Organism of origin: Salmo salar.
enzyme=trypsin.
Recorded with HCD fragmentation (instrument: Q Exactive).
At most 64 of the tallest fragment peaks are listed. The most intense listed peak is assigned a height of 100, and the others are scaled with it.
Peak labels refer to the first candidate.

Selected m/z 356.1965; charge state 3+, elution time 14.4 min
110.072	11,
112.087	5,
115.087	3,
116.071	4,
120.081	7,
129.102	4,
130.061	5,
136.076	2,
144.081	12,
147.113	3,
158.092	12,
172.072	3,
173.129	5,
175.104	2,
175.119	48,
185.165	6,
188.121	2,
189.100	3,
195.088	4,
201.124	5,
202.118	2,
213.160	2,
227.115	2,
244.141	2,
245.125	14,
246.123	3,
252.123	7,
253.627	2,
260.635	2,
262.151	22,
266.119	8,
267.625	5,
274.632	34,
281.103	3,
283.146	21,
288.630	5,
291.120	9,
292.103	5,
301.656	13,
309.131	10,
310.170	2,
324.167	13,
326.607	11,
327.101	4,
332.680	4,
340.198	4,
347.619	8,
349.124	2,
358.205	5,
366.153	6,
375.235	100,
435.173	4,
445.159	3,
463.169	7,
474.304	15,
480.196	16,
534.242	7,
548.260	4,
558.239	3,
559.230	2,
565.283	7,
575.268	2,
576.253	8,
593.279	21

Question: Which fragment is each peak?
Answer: {"y1": 175.119, "y2": 262.151, "y3": 375.235, "y3^2": 188.121, "y4": 474.304, "b2": 172.072, "b3": 309.131, "b4": 366.153, "b5": 480.196, "b6": 593.279, "y1-17": 158.092, "y2-18": 244.141, "y2-17": 245.125, "y3-17": 358.205, "b3-18": 291.120, "b3-17": 292.103, "b4-17": 349.124, "b5-17": 463.169, "b6-18": 575.268, "b6-17": 576.253, "b6-17^2": 288.630, "a6": 565.283, "int. LS-28": 173.129, "int. LV-28": 185.165, "int. HG": 195.088, "int. LS": 201.124, "int. LV": 213.160, "imm. H": 110.072, "imm. R-17": 112.087}

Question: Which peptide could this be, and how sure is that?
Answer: GNHGNLVLSR - 0.99

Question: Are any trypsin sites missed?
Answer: Zero missed sites.

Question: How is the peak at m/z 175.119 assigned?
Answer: What appears at m/z 175.119 is y1, namely the last residue (R), charge 1+.

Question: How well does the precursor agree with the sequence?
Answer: The mass error is -0.3 ppm, as the calculated m/z is 356.1966.

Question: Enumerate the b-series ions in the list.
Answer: b2, b3, b4, b5 and b6.